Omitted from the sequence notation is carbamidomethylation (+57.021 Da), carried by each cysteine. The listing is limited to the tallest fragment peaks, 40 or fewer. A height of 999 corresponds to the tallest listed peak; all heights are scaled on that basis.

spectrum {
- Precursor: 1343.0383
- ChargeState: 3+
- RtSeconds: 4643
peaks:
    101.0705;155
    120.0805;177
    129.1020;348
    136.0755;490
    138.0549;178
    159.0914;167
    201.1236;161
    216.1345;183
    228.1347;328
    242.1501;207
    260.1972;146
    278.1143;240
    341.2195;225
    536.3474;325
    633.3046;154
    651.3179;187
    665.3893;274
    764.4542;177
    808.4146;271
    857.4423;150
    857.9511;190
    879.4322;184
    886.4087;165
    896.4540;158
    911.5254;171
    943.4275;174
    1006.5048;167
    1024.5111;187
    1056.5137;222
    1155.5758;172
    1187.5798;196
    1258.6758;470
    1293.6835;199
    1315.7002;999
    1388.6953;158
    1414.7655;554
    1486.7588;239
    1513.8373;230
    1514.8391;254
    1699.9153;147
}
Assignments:
y2: 260.1972
y4: 536.3474
y5: 665.3893
y6: 764.4542
y7: 911.5254
y10: 1258.6758
y11: 1315.7002
y12: 1414.7655
y13: 1513.8373
y14: 1699.9153
b2: 278.1143
b8: 896.4540
b9: 1024.5111
b10: 1187.5798
b13: 1486.7588
b15^2: 857.4423
y1-18: 129.1020
b8-17: 879.4322
b9-18: 1006.5048
SL internal: 201.1236
SK internal: 216.1345
VQ internal: 228.1347
IQ internal: 242.1501
LVQ internal: 341.2195
imm Q: 101.0705
imm F: 120.0805
imm Y: 136.0755
imm W: 159.0914
b15^2 M+1: 857.9511
y13 M+1: 1514.8391
Interpretation: YNSKSTSKQYSLVQVIQASSQWVVGPSYFVEYLIK, strong
Calculated monoisotopic mass: 4026.0779 Da | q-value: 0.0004 | Source protein: Fetuin-B (FETUB, A0A6J2CI66) | Residues: 175-209 | Measured neutral mass: 4026.093 Da | Order taken from the database: Y1-N2, S3-K8, S11-V13, Q14-V15, I16-Q21, P26-Y28, Y32-L33, I34-K35

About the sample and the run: Organism: Zalophus californianus. The sample: material: plasma, undepleted. Proteins were proteolysed with trypsin. MS instrument: Orbitrap Fusion Lumos.